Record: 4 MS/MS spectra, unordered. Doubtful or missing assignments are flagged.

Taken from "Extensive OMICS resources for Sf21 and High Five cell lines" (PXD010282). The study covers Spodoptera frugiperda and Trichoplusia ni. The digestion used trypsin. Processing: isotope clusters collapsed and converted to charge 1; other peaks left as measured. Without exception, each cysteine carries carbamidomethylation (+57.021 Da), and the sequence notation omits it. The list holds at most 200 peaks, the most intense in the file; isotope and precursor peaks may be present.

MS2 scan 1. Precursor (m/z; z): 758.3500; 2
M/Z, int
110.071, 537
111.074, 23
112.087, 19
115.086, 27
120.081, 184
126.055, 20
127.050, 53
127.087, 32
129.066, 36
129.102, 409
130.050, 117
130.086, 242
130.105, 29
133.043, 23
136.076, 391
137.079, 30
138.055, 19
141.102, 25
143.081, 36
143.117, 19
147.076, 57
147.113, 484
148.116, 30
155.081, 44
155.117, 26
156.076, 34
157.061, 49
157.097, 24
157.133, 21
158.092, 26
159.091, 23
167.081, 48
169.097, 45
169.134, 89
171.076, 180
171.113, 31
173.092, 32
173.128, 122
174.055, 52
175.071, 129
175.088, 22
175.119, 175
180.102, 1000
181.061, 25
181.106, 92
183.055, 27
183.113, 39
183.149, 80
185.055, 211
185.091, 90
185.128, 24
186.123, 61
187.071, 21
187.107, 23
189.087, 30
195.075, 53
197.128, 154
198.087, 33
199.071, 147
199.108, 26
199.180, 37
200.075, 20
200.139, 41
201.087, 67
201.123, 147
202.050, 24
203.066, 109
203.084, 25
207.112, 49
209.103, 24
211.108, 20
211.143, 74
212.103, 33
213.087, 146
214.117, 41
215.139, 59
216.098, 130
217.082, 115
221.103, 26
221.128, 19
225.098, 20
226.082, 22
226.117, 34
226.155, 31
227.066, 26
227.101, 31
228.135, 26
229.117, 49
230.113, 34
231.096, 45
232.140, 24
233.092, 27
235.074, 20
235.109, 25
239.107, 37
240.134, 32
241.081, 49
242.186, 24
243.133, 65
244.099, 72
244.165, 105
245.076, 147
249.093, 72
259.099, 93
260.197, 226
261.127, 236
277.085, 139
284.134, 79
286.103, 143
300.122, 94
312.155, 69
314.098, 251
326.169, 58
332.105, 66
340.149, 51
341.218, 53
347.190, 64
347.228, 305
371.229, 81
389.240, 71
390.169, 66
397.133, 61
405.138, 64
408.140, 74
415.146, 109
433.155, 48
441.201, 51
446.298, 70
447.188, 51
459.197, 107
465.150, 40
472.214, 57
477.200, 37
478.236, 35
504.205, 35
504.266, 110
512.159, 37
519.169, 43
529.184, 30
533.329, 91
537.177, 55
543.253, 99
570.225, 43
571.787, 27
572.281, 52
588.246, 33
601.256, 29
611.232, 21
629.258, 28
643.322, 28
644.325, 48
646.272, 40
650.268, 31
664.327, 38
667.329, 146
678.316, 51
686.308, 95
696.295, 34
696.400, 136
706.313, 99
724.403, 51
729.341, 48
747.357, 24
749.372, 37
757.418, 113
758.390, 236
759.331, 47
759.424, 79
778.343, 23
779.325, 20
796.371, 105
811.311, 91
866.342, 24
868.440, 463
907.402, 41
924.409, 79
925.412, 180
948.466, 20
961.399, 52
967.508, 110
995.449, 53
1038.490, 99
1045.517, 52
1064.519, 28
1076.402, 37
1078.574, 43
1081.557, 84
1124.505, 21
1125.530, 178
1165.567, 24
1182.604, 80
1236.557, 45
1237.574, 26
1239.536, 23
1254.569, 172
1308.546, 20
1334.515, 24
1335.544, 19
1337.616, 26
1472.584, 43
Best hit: DSETNVGDYSVSLK isolated at M+2
Chance of being right: 50%
Other candidates: DSETN[Deamidated]VGDYSVSLK isolated at M+1 (40%)
Annotated peaks for the first candidate: 147.11 is y1 +K, 260.20 is y2 +L, 347.23 is y3 +S, 446.30 is y4 +V, 533.33 is y5 +S, 868.44 is y8 +GDY, 967.51 is y9 +V, 1081.56 is y10 +N, 1182.60 is y11 +T, 203.07 is b2 +DS, 332.11 is b3 +E, 433.16 is b4 +T, 646.27 is b6 +NV, 129.10 is y1-H2O, 130.09 is y1-NH3, 242.19 is y2-H2O, 1064.52 is y10-NH3, 1165.57 is y11-NH3, 185.06 is b2-H2O, 314.10 is b3-H2O, 415.15 is b4-H2O, 529.18 is b5-H2O, 175.07 is a2, 136.08 is immonium Y, 130.11 is y1-H2O isotope, 137.08 is immonium Y isotope, 148.12 is y1 isotope

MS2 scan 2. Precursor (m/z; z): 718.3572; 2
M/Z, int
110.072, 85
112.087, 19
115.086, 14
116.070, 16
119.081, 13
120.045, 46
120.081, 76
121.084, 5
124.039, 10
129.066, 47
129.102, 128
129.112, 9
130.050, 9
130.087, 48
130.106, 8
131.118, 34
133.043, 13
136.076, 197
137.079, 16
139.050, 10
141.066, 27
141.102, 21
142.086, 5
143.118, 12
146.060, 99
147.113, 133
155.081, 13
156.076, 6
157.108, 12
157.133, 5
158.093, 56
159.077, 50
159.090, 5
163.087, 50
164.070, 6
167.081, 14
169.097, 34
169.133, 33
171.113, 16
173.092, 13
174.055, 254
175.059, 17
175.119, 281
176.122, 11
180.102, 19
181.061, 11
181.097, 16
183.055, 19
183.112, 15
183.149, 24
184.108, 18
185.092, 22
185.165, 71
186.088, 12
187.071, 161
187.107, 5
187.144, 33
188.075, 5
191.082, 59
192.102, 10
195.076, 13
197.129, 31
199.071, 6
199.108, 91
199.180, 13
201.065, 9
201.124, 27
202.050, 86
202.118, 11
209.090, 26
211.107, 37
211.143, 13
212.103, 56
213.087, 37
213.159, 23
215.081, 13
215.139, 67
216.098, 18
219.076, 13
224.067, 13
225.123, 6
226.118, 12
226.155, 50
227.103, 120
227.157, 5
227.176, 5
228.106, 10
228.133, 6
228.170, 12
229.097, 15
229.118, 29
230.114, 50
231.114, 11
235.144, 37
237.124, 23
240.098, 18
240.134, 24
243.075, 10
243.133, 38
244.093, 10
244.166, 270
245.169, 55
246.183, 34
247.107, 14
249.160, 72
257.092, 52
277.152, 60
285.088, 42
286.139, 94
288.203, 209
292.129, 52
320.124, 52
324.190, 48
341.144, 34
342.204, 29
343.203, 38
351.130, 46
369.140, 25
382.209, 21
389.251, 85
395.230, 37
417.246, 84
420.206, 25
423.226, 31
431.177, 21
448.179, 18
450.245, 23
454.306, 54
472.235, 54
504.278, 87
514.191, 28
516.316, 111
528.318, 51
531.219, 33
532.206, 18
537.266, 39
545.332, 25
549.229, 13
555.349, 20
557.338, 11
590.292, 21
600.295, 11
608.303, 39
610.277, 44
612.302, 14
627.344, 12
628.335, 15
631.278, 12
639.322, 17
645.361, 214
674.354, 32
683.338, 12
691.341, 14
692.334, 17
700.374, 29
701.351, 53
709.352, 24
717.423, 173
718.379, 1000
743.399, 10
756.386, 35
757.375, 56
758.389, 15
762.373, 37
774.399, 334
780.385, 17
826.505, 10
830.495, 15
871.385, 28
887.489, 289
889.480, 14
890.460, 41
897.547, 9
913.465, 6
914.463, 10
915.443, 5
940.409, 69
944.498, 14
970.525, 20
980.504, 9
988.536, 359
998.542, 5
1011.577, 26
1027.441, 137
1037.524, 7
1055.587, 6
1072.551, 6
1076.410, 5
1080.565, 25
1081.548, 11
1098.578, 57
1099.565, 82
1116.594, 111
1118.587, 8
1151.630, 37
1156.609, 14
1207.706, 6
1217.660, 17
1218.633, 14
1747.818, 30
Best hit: W[Dioxidation]TQTLEEVELR
Chance of being right: 90%
Molecular formula: C62H98N16O23 | Mass error: +0.5 ppm | Explained intensity: 29% | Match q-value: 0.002 | Stretches of unproven order: W1-T2
Annotated peaks: 175.12 is y1 +R, 288.20 is y2 +L, 417.25 is y3 +E, 516.32 is y4 +V, 645.36 is y5 +E, 774.40 is y6 +E, 887.49 is y7 +L, 988.54 is y8 +T, 1116.59 is y9 +Q, 320.12 is b2 +W[Dioxidation]T, 448.18 is b3 +Q, 549.23 is b4 +T, 157.11 is y1-H2O, 158.09 is y1-NH3, 627.34 is y5-H2O, 628.34 is y5-NH3, 756.39 is y6-H2O, 757.38 is y6-NH3, 970.53 is y8-H2O, 1098.58 is y9-H2O, 1099.57 is y9-NH3, 531.22 is b4-H2O, 532.21 is b4-NH3, 191.08 is a1, 292.13 is a2, 709.35 is p-H2O++, 324.19 is internal-VEL-H2O, 342.20 is internal-VEL, 112.09 is immonium R-NH3, 159.09 is immonium W, 176.12 is y1 isotope

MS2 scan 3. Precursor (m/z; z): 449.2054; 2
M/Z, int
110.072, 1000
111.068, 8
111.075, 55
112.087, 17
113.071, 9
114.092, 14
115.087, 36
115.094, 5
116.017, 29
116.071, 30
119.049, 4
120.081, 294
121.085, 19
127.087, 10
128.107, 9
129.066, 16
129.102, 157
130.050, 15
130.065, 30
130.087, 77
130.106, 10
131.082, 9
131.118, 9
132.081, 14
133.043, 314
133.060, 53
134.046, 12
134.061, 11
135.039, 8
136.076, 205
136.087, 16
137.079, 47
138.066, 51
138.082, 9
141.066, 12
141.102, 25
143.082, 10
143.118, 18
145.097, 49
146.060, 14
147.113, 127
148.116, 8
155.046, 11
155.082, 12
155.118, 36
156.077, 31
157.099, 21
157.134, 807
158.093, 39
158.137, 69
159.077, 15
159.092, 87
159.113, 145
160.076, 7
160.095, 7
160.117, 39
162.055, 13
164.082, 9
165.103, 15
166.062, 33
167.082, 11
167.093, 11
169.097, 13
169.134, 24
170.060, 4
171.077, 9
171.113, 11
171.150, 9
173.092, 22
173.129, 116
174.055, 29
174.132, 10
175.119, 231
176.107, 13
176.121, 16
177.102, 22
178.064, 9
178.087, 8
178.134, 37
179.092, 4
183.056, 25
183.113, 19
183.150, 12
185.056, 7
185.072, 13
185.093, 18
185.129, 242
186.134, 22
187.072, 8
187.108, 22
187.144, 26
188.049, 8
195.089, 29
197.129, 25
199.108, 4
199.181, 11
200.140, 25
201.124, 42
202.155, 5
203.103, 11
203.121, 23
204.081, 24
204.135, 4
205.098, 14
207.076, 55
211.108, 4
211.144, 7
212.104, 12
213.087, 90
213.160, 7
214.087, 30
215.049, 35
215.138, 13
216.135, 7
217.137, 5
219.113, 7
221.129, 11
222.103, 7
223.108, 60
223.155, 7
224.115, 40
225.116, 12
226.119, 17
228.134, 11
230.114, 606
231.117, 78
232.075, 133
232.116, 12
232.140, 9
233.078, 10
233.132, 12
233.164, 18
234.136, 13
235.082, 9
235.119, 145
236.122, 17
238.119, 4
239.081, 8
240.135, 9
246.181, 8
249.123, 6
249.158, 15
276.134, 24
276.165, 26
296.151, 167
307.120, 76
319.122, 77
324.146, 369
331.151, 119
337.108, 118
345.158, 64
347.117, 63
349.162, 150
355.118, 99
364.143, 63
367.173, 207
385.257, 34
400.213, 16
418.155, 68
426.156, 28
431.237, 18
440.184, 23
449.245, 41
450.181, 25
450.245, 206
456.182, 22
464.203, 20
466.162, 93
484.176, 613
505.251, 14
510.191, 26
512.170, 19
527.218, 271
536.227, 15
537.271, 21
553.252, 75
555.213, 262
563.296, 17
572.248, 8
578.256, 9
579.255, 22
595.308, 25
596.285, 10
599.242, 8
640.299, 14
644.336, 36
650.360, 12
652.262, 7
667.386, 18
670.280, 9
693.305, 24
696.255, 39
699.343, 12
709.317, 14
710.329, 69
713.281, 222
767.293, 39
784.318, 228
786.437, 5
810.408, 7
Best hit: LACWHPN
Chance of being right: 99%
Molecular formula: C40H56N12O10S | Mass error: -0.1 ppm | Explained intensity: 48% | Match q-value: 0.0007 | Peptide ends: one end was not made by the enzyme | Stretches of unproven order: none
Annotated peaks: 133.06 is y1 +N, 230.11 is y2 +P, 367.17 is y3 +H, 553.25 is y4 +W, 713.28 is y5 +C, 784.32 is y6 +A, 185.13 is b2 +LA, 345.16 is b3 +C, 212.10 is y2-H2O, 213.09 is y2-NH3, 349.16 is y3-H2O, 536.23 is y4-NH3, 696.26 is y5-NH3, 767.29 is y6-NH3, 157.13 is a2, 418.16 is internal-ACW, 484.18 is internal-CWH, 555.21 is internal-ACWH, 110.07 is immonium H, 133.04 is immonium C(cam), 159.09 is immonium W, 111.08 is immonium H isotope, 134.05 is immonium C(cam) isotope, 158.14 is a2 isotope, 160.10 is immonium W isotope, 186.13 is b2 isotope, 231.12 is y2 isotope

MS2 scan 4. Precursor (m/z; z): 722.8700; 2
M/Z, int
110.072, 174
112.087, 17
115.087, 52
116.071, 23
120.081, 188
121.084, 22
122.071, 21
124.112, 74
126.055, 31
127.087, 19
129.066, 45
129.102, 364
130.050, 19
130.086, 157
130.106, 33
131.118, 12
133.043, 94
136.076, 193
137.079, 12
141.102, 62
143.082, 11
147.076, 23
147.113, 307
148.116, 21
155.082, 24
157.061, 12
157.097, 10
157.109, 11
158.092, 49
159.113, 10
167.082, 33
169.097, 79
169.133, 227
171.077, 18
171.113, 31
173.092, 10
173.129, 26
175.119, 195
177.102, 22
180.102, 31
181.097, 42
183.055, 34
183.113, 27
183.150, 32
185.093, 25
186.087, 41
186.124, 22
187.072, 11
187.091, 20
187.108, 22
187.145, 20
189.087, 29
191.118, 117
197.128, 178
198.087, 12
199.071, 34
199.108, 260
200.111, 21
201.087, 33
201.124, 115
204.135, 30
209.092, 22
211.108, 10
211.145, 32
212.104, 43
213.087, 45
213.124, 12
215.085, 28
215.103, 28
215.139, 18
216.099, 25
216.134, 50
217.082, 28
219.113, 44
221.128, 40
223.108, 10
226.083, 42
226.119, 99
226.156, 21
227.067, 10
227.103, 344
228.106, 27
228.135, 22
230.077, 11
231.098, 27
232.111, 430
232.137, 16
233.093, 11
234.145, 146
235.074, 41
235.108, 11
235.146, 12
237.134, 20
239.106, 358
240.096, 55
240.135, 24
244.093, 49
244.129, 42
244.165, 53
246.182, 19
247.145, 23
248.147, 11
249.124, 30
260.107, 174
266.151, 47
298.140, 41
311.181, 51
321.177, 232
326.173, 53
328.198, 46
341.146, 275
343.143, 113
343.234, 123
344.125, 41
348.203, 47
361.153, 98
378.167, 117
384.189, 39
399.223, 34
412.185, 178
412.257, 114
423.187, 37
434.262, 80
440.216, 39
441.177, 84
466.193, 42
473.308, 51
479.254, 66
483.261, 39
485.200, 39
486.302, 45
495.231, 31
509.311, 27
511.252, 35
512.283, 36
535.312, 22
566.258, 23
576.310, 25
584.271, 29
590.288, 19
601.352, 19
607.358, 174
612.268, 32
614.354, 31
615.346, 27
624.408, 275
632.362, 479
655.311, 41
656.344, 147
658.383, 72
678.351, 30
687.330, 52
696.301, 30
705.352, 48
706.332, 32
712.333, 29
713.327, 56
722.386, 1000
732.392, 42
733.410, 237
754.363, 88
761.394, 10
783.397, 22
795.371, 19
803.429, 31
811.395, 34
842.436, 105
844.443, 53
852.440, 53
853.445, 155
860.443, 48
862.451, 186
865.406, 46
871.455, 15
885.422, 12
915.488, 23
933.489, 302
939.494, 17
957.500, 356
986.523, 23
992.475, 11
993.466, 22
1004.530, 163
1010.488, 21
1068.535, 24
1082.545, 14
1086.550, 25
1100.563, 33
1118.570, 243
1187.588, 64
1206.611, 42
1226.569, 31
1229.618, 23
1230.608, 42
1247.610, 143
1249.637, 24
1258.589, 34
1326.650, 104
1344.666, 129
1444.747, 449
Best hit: VPENAAETPTLSSK isolated at M+1
Chance of being right: 99%
Molecular formula: C61H102N16O24 | Explained intensity: 31% | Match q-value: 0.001 | Stretches of unproven order: none
Annotated peaks: 147.11 is y1 +K, 234.15 is y2 +S, 321.18 is y3 +S, 434.26 is y4 +L, 535.31 is y5 +T, 632.36 is y6 +P, 733.41 is y7 +T, 862.45 is y8 +E, 933.49 is y9 +A, 1004.53 is y10 +A, 1118.57 is y11 +N, 1247.61 is y12 +E, 1344.67 is y13 +P, 197.13 is b2 +VP, 326.17 is b3 +E, 440.22 is b4 +N, 511.25 is b5 +A, 1010.49 is b10, 129.10 is y1-H2O, 130.09 is y1-NH3, 216.13 is y2-H2O, 614.35 is y6-H2O, 844.44 is y8-H2O, 915.49 is y9-H2O, 986.52 is y10-H2O, 1100.56 is y11-H2O, 1326.65 is y13-H2O, 423.19 is b4-NH3, 992.48 is b10-H2O, 169.13 is a2, 341.15 is internal-PEN, 399.22 is internal-PTLS, 412.19 is internal-PENA, 130.11 is y1-H2O isotope, 148.12 is y1 isotope, 235.15 is y2 isotope